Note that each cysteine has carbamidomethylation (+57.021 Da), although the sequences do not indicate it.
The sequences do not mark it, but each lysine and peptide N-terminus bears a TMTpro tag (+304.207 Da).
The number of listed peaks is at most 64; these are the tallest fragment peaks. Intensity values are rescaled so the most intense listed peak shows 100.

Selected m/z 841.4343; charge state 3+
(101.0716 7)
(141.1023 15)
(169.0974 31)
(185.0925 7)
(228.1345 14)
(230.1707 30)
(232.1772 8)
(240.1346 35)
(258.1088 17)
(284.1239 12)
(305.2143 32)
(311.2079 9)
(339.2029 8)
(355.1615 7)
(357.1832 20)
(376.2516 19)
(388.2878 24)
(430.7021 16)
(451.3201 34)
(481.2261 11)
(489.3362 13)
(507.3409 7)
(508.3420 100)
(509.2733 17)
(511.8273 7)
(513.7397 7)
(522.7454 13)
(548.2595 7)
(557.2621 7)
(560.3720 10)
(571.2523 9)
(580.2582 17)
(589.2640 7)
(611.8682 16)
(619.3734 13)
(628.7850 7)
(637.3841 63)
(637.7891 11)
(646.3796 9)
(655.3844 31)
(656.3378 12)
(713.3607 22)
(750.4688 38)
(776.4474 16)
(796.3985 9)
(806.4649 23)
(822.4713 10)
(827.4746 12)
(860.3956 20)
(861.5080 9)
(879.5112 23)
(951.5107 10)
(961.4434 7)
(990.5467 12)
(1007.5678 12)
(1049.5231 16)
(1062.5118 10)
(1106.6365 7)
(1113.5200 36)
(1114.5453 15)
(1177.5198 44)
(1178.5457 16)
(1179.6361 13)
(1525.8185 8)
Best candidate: GM[Oxidation]FGM[Oxidation]TTDPAAVQELEGK
Conf.: 99%
Modifications: oxidation on M2 and oxidation on M5
Share of listed intensity explained: 51%
Bond coverage: 13 of 17
Order not fixed by the main ion series: G1-M2, T7-D8, P9-A11
Assignments: Imm-Q (101.0716), internal-PAA (240.1346), internal-DPA (284.1239), cleaved tag (305.2143), internal-PAAV (339.2029), internal-DPAA (355.1615), y1 (451.3201), y2 (508.3420), b2 (509.2733), y3-H2O (619.3734), y3 (637.3841), b3 (656.3378), b4 (713.3607), y4 (750.4688), b5-CH4SO (796.3985), b5 (860.3956), y5-H2O (861.5080), y5 (879.5112), b6 (961.4434), y6-NH3 (990.5467), y6 (1007.5678), y7 (1106.6365), b8-CH4SO (1113.5200), b8 (1177.5198)

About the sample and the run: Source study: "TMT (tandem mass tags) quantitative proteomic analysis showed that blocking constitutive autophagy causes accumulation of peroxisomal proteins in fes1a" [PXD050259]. The sample comes from Arabidopsis thaliana. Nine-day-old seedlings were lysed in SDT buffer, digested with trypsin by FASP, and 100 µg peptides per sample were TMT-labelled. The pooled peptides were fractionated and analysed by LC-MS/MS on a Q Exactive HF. Proteins were cut into peptides with trypsin. Instrument: Q Exactive HF (fragmentation by HCD).